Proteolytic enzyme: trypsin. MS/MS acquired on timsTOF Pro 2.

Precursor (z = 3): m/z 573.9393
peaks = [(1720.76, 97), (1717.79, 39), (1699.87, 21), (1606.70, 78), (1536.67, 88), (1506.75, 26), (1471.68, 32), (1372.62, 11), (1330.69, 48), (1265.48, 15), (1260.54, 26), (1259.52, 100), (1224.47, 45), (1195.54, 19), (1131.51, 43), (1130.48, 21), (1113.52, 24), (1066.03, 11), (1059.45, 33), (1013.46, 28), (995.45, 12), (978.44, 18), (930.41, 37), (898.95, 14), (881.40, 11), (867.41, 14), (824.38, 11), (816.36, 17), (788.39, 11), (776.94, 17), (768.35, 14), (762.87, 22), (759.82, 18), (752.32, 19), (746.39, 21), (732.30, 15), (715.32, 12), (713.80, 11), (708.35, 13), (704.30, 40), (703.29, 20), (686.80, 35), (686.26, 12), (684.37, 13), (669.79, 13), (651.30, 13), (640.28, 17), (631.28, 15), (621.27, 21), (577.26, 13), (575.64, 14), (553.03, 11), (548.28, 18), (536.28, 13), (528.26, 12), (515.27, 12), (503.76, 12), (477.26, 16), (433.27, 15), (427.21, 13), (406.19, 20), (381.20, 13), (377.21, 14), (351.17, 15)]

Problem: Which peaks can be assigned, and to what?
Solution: [(427.21, "y3 +HDR"), (703.29, "y5 +EM(ox)"), (816.36, "y6 +L"), (930.41, "y7 +N"), (1059.45, "y8 +E"), (1130.48, "y9 +A"), (1259.52, "y10 +E"), (1372.62, "y11 +L"), (686.80, "y11^2"), (768.35, "y12^2 +Y"), (1606.70, "y13 +A"), (686.26, "y5-NH3"), (995.45, "y8-CH4SO"), (621.27, "y10-H2O^2"), (1471.68, "y12-CH4SO"), (759.82, "y12-NH3^2"), (406.19, "int YLE")]

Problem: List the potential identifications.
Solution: IAYLEAENLEM(ox)HDR
Estimated confidence: 99%

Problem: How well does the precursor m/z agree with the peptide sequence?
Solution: A theoretical m/z of 573.9384 puts the error at +1.6 ppm.

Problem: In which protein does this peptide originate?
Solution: Tuftelin (TUFT1, Q9NNX1), residues 330 to 343.

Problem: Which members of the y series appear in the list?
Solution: y3, y5, y6, y7, y8, y9, y10, y11, y12 and y13.